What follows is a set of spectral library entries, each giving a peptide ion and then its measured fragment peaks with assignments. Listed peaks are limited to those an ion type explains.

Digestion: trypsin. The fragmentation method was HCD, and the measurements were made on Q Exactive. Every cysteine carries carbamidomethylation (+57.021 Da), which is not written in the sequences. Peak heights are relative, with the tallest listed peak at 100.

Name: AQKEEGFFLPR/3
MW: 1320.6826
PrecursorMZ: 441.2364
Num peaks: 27
101.072 1 immonium Q
102.056 4 immonium E
112.088 1 immonium R-NH3
120.081 100 immonium F
158.093 3 y1-NH3
175.119 15 y1
183.077 5 b2-NH3
200.104 4 b2
230.151 2 internal KE-CO
233.166 7 internal FL-CO
240.135 7 internal KE-H2O
255.145 10 y2-NH3
258.147 1 internal KE
261.161 2 internal FL
266.667 2 y4(2+)
272.172 34 y2
385.256 18 y3
444.206 2 internal KEEG
532.326 29 y4
561.801 4 y9(2+)
617.323 2 y10-NH3(2+)
643.300 3 b6
679.387 3 y5
736.411 4 y6
790.368 2 b7
865.450 2 y7
994.503 5 y8
Conf.: 99%

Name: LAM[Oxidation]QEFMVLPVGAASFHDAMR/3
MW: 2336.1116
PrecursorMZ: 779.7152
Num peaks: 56
169.134 23 internal PV-CO
175.119 6 y1
183.150 2 internal LP-CO
185.128 13 b2
185.165 3 internal VL-CO
197.129 9 internal PV
203.122 7 internal MV-CO
211.144 5 internal LP
212.104 4 internal AAS-H2O
213.160 4 internal VL
219.080 5 internal AM[Oxidation]
230.115 4 internal AAS
231.117 6 internal MV
249.125 2 internal EF-CO
251.122 3 internal FM-CO
254.151 13 internal PVG
258.110 5 internal QE
268.167 4 b3-CH4SO
276.101 16 internal M[Oxidation]Q
277.118 4 internal EF
279.116 17 internal FM
310.213 3 internal VLP
315.144 2 y5(2+)
325.188 7 internal PVGA
332.163 13 b3
347.139 6 internal AM[Oxidation]Q
377.197 18 y3
378.185 17 internal FMV
396.227 5 b4-CH4SO
408.158 6 internal EFM
443.193 4 b4-NH3
459.197 3 y8-NH3(2+)
460.224 5 b4
476.183 5 internal AM[Oxidation]QE
492.226 8 y4
503.233 3 y9(2+)
531.746 19 y10(2+)
552.211 4 internal M[Oxidation]QEF
581.281 8 y11(2+)
589.267 7 b5
629.284 11 y5
629.804 65 y12(2+)
686.347 16 y13(2+)
736.338 6 b6
776.356 10 y6
863.384 20 y7
867.383 10 b7
934.423 20 y8
966.448 11 b8
1005.463 10 y9
1062.479 57 y10
1079.526 6 b9
1161.541 17 y11
1241.566 4 y12-NH3
1258.603 100 y12
1371.684 12 y13
Conf.: 99%

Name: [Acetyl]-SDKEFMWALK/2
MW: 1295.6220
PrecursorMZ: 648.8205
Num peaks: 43
102.056 10 a1
104.053 6 immonium M
120.081 16 immonium F
129.103 100 y1-H2O
130.050 6 b1
130.087 29 y1-NH3
147.113 48 y1
159.092 32 immonium W
217.082 3 a2
227.068 5 b2-H2O
240.134 4 internal KE-H2O
242.188 4 y2-H2O
243.170 2 y2-NH3
244.130 14 internal DK
258.124 4 internal WA
258.146 2 internal KE
260.197 25 y2
277.118 4 internal EF
318.128 3 internal MW
331.234 17 y3
355.161 7 b3-H2O
373.171 4 b3
408.159 6 internal EFM
465.195 7 internal FMW
483.701 2 b7(2+)
484.202 11 b4-H2O
502.213 13 b4
517.313 16 y4
518.270 2 y8-NH3(2+)
526.783 6 y8(2+)
536.233 6 internal FMWA
584.296 2 y9(2+)
594.234 3 internal EFMW
762.316 2 b6-H2O
780.325 11 b6
795.421 19 y6
906.440 8 y7-H2O
924.467 23 y7
938.412 3 a7
966.399 4 b7
1019.427 2 b8-H2O
1037.432 7 b8
1052.549 3 y8
Conf.: 99%

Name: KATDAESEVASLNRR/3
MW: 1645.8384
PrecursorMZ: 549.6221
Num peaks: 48
145.097 2 internal AT-CO
155.081 3 internal AT-H2O
157.109 2 y1-H2O
159.076 2 internal AS
173.092 4 internal AT
175.119 17 y1
182.129 6 b2-H2O
183.113 10 b2-NH3
187.072 2 internal DA
189.087 3 internal TD-CO
199.072 3 internal TD-H2O
200.139 11 b2
201.087 4 internal AE
201.123 3 internal SL
217.083 9 internal TD
270.108 4 internal ATD-H2O
288.118 8 internal ATD
301.189 3 b3
316.149 2 internal SEV
358.714 2 y6(2+)
359.157 3 internal ATDA
408.246 14 y7(2+)
416.217 2 b4
417.163 3 internal TDAE
428.239 4 y3-NH3
516.284 23 y9(2+)
541.321 5 y4-NH3
543.619 7 precursor-H2O(3+)
543.949 17 precursor-NH3(3+)
580.804 7 y10(2+)
607.320 2 y11-H2O(2+)
616.323 67 y11(2+)
628.353 9 y5-NH3
645.384 3 y5
664.833 2 y12-H2O(2+)
665.337 2 y12-H2O(2+) M+1
673.838 33 y12(2+)
699.393 14 y6-NH3
715.363 7 y13-H2O(2+)
716.415 2 y6
724.361 90 y13(2+)
750.876 15 y14-H2O(2+)
759.879 100 y14(2+)
798.466 6 y7-NH3
815.486 2 y7
927.502 2 y8-NH3
1014.529 8 y9-NH3
1143.573 2 y10-NH3
Conf.: 99%

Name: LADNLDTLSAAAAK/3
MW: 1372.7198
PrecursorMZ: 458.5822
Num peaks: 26
129.103 100 y1-H2O
130.087 30 y1-NH3
147.113 53 y1
157.134 25 a2
185.129 23 b2
200.140 22 y2-H2O
201.124 17 y2-NH3
214.119 6 internal AAA
218.151 30 y2
230.114 15 internal SAA
289.187 18 y3
300.156 8 b3
301.114 9 internal ADN
301.151 19 internal SAAA
360.225 24 y4
386.202 6 a4
414.196 20 b4
431.264 21 y5
518.295 87 y6
527.285 10 b5
631.376 14 y7
642.314 11 b6
726.335 7 b7-NH3
732.423 8 y8
743.355 6 b7
829.437 6 y9-H2O
Conf.: 99%